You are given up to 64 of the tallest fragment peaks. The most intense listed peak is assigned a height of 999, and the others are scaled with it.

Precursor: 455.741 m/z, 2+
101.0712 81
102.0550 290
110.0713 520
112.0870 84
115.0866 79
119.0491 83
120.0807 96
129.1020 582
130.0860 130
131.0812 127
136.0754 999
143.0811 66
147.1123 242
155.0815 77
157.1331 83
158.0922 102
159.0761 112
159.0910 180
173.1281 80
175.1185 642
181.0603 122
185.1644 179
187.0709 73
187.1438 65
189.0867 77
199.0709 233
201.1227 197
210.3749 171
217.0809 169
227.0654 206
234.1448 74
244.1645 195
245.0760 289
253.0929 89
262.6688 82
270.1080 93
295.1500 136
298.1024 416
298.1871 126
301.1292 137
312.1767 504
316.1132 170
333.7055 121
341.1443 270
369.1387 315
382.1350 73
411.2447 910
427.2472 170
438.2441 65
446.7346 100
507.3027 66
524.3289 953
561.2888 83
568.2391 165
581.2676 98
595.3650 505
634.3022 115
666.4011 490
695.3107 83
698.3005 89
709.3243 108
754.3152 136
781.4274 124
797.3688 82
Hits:
1. EDAALVHR | almost certain
Modified residues: none
Elemental formula: C38H63N13O13
Monoisotopic mass: 909.4668 Da
Share of listed intensity explained: 56%
Observed mass: 909.467 Da
Order not shown by the fragments: none
Peak identities: a1 = 102.0550, imm(H) = 110.0713, imm(R-NH3) = 112.0870, int AA-CO = 115.0866, int AA = 143.0811, y1-NH3 = 158.0922, int DA-CO = 159.0761, y1 = 175.1185, int DA = 187.0709, a2 = 217.0809, b2-H2O = 227.0654, b2 = 245.0760, y4++ = 262.6688, y2-NH3 = 295.1500, b3-H2O = 298.1024, y5++ = 298.1871, y2 = 312.1767, b3 = 316.1132, y6++ = 333.7055, b4-H2O = 369.1387, y3 = 411.2447, precursor-H2O++ = 446.7346, y4-NH3 = 507.3027, y4 = 524.3289, y5 = 595.3650, y6 = 666.4011, y7 = 781.4274

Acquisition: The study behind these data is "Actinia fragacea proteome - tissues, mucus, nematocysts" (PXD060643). Sampled organism(s): Actinia fragacea. Peptides were produced with trypsin as the protease. Acquisition instrument: Q Exactive HF.